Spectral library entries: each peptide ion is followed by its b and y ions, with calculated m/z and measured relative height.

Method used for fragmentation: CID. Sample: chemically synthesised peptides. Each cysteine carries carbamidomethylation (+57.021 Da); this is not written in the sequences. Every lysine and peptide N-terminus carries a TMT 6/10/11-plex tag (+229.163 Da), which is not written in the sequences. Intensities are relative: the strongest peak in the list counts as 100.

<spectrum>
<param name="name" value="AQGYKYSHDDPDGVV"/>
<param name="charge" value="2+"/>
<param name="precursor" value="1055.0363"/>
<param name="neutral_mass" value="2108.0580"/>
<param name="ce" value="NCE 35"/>
<mass>486.287 628.856 697.385 754.899 812.412 853.369 860.938 918.452 940.401 946.963 996.497 1006.609 1103.464 1169.672 1256.704 1508.790 1623.785</mass>
<int>3 1 4 28 100 1 2 45 2 6 18 4 1 2 2 3 7</int>
<ann>"b3" "b7++" "b8++" "b9++" "b10++" "y8" "b11++" "b12++" "y9" "b13++" "b14++" "b5" "y10" "b6" "b7" "b9" "y12"</ann>
</spectrum>

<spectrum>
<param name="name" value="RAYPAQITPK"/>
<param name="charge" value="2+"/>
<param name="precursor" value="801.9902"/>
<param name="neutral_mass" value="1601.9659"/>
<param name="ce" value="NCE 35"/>
<mass>376.276 386.271 457.308 458.764 473.328 515.306 565.830 573.840 574.376 614.356 620.372 687.460 717.424 815.519 886.556 916.520 983.609 1029.604 1130.652 1146.672 1217.709 1227.705</mass>
<int>30 9 4 4 100 4 6 4 21 6 17 17 6 4 2 11 26 17 53 8 15 4</int>
<ann>"y1" "b1" "b2" "b6++" "y2" "b7++" "b8++" "y8++" "y3" "b9++" "b3" "y4" "b4" "y5" "y6" "b6" "y7" "b7" "b8" "y8" "y9" "b9"</ann>
</spectrum>

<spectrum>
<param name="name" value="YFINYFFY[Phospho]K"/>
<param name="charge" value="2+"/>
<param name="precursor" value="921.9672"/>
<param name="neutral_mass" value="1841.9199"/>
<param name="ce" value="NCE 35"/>
<mass>376.276 393.234 457.225 540.302 595.778 619.305 652.320 653.386 725.854 766.374 767.429 913.442 930.492 1076.505 1077.561 1190.548 1224.629 1303.633 1450.701 1467.659</mass>
<int>91 37 2 59 4 44 25 48 19 79 87 100 29 52 61 66 28 35 33 22</int>
<ann>"y1" "b1" "y4++" "b2" "y6++" "y2" "y7++" "b3" "y8++" "y3" "b4" "y4" "b5" "y5" "b6" "y6" "b7" "y7" "y8" "b8"</ann>
</spectrum>

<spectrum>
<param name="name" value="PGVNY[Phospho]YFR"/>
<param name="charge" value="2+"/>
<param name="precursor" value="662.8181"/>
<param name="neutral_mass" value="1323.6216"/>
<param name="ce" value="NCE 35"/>
<mass>322.187 384.244 421.665 471.199 483.313 485.251 597.356 728.280 840.385 842.323 941.392 998.413 1003.449 1150.517</mass>
<int>6 28 1 2 31 10 29 13 44 40 22 32 69 100</int>
<ann>"y2" "b2" "y5++" "y6++" "b3" "y3" "b4" "y4" "b5" "y5" "y6" "y7" "b6" "b7"</ann>
</spectrum>

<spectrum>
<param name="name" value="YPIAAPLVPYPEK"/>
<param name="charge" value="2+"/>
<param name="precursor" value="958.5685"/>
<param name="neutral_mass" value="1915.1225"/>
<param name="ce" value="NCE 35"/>
<mass>376.276 393.234 490.286 602.371 603.370 674.407 745.445 762.455 765.434 842.497 862.487 961.556 1054.650 1074.640 1171.692 1242.729 1313.767 1314.766 1426.851 1523.903 1540.861</mass>
<int>12 24 5 39 18 34 54 2 5 3 100 2 43 2 55 13 8 10 5 20 3</int>
<ann>"y1" "b1" "b2" "y3" "b3" "b4" "b5" "y12++" "y4" "b6" "y5" "y6" "b8" "y7" "y8" "y9" "y10" "b10" "y11" "y12" "b12"</ann>
</spectrum>

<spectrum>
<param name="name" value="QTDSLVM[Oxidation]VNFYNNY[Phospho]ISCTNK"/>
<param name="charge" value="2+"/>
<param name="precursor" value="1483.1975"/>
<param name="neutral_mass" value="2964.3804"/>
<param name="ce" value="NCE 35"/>
<mass>459.276 490.319 574.303 591.366 661.335 751.397 774.419 838.429 866.884 873.488 923.905 951.513 973.439 1020.523 1046.957 1096.491 1119.592 1153.033 1194.543 1196.549 1233.635 1304.587 1308.586 1380.703 1422.629 1543.766 1585.692 1657.809 1732.760 1771.852 1846.803 1945.872</mass>
<int>6 7 85 11 25 20 56 57 7 100 4 26 12 81 9 13 57 18 44 30 56 39 56 55 53 31 50 29 46 19 66 18</int>
<ann>"b2" "y2" "b3" "y3" "b4" "y4" "b5" "y5" "y11++" "b6" "y12++" "y6" "y13++" "b7" "y14++" "y15++" "b8" "y16++" "y7" "y17++" "b9" "y19++" "y8" "b10" "y9" "b11" "y10" "b12" "y11" "b13" "y12" "y13"</ann>
</spectrum>

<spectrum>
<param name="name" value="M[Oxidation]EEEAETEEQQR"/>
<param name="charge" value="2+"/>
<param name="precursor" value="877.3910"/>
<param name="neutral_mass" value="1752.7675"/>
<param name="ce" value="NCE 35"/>
<mass>303.178 377.206 431.236 460.209 506.248 560.279 635.291 689.321 764.333 790.369 835.370 919.412 964.413 990.449 1065.461 1119.491 1194.503 1248.534 1323.546 1377.576 1451.604 1579.663</mass>
<int>8 7 76 4 38 93 34 39 63 100 22 37 79 87 23 88 71 61 81 31 19 25</int>
<ann>"y2" "b1" "y3" "y7++" "b2" "y4" "b3" "y5" "b4" "y6" "b5" "y7" "b6" "y8" "b7" "y9" "b8" "y10" "b9" "y11" "b10" "b11"</ann>
</spectrum>

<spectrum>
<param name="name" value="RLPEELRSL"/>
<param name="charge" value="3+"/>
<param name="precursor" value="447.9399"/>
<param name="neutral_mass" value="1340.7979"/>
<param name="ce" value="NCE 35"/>
<mass>132.102 193.639 219.134 244.663 250.181 298.708 363.229 375.235 386.271 422.232 427.750 478.774 484.292 488.319 499.355 562.343 596.408 605.859 617.362 746.404 843.457 956.541</mass>
<int>2 17 6 1 4 3 51 100 3 15 59 2 22 50 2 3 3 1 47 7 13 2</int>
<ann>"y1" "b1++" "y2" "y4++" "b2++" "b3++" "b4++" "y3" "b1" "y7++" "b5++" "y8++" "b6++" "y4" "b2" "b7++" "b3" "b8++" "y5" "y6" "y7" "y8"</ann>
</spectrum>

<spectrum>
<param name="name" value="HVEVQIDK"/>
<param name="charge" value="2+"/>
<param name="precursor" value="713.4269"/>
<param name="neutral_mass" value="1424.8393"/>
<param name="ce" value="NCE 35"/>
<mass>366.726 367.229 376.276 466.298 491.303 595.340 604.387 694.409 732.445 822.467 831.514 935.551 960.556 1050.578 1059.625</mass>
<int>3 44 100 34 24 47 23 29 26 23 38 15 50 92 54</int>
<ann>"y4++" "b1" "y1" "b2" "y2" "b3" "y3" "b4" "y4" "b5" "y5" "b6" "y6" "b7" "y7"</ann>
</spectrum>